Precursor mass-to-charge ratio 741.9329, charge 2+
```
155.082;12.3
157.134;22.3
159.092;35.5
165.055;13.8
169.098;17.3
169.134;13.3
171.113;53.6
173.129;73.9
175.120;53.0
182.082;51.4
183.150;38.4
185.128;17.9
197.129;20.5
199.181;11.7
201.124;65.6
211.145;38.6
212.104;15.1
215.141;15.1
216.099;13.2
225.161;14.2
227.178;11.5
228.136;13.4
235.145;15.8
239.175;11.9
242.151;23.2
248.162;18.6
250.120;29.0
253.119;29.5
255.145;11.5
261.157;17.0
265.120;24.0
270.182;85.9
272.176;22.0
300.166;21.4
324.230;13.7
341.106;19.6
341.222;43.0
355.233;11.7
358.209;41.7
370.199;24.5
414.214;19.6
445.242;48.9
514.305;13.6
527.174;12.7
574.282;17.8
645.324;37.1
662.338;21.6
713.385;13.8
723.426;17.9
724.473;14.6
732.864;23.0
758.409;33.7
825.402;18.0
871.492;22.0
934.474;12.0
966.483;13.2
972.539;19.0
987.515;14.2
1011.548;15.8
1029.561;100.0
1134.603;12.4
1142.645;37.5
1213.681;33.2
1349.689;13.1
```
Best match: GLVALGTLLAESPNK
ID confidence: 0.99
Mods: none
Calculated monoisotopic mass: 1481.8453 Da
Precursor mass error: +4.0 ppm
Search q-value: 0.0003
Order taken from the database: G1-L2, N14-K15
Identified fragments: 171.11 is b2 | 242.15 is internal-ALG | 261.16 is y2 | 270.18 is b3 | 341.22 is b4 | 358.21 is y3 | 445.24 is y4 | 574.28 is y5 | 645.32 is y6 | 758.41 is y7 | 871.49 is y8 | 972.54 is y9 | 1011.55 is y10-H2O | 1029.56 is y10 | 1142.65 is y11 | 1213.68 is y12

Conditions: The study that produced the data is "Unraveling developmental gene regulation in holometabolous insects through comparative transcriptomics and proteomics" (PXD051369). Sample organism: Bombyx mori. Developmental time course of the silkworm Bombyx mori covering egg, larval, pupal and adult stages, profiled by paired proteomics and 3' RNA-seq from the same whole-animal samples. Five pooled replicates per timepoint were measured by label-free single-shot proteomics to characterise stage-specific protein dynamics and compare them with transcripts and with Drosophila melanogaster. Experimental condition: material: whole animal; time: pupa, day 3 post-pupation; stage: pupa. Protein cleavage by trypsin. MS/MS on Orbitrap Exploris 480, fragmentation by HCD.